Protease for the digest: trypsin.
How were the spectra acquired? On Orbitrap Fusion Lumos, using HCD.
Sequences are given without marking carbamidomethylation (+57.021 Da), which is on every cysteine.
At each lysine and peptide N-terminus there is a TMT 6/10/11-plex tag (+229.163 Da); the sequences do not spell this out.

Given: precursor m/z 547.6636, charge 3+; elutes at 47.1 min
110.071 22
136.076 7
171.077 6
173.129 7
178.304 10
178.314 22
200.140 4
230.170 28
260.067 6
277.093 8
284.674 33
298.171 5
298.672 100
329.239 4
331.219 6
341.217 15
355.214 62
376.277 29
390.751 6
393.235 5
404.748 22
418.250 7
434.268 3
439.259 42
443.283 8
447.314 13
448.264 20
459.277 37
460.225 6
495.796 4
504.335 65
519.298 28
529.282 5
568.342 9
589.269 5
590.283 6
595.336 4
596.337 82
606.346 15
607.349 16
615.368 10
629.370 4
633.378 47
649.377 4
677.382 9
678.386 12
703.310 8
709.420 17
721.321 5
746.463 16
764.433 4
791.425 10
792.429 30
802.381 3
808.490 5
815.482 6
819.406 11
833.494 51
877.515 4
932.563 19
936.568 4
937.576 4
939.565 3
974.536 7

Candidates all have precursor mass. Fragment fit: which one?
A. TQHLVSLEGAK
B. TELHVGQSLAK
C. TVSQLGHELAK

Answer: A
The number of matched b and y ions is 16 for A, 3 for B and 5 for C.

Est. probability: 99%
Fragment ions: b3 2+ at 298.67; b3 at 596.34; y3 at 504.34; b4 2+ at 355.21; y6 at 833.49; y4 at 633.38; b6-H2O 2+ at 439.26; b2 at 459.28; y1 at 376.28; whole tag at 230.17; H immonium at 110.07; b5 2+ at 404.75; b6 2+ at 448.26; y7 at 932.56; b4 at 709.42; y5 at 746.46; y2 at 447.31; y4-H2O at 615.37; a3 at 568.34; b1 at 331.22; y6-H2O at 815.48; b5 at 808.49; b6-H2O at 877.52